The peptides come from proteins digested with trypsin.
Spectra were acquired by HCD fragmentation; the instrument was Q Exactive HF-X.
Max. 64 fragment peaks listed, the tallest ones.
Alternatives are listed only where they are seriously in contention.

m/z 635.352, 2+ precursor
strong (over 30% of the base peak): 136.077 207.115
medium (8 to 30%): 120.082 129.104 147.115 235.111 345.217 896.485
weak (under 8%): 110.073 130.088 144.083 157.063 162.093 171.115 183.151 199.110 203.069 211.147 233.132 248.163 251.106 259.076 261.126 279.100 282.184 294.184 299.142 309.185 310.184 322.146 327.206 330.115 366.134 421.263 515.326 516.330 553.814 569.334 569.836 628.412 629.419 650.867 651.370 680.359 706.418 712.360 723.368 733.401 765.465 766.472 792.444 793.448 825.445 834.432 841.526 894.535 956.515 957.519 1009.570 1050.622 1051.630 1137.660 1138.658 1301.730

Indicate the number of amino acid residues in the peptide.
Residues: 11.

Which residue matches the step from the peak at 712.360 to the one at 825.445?
That is a gap of 113.085, so it matches leucine or isoleucine (L/I) (residue mass 113.084).

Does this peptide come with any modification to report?
No.

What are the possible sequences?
{"YPLALTDSVYK": 0.90}

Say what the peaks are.
Y immonium = 136.077, y1 = 147.115, y8 = 896.485, y1-H2O = 129.104, y10^2+ = 553.814, y9 = 1009.570, y2 = 310.184, y1-NH3 = 130.088, y7 = 825.445, a2 = 233.132, b2 = 261.126, int. PLA = 282.184, y6 = 712.360

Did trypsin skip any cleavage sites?
No.

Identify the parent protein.
Thiamine diphosphokinase (KIJ12_08605, A0A9Q3SZT9, Leuconostoc gasicomitatum), residues 174 to 184; the same sequence is also encoded elsewhere (other genes: 1).

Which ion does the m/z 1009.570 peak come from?
mz=1009.570; ion=y9; description=the last 9 residues (LALTDSVYK), charge 1+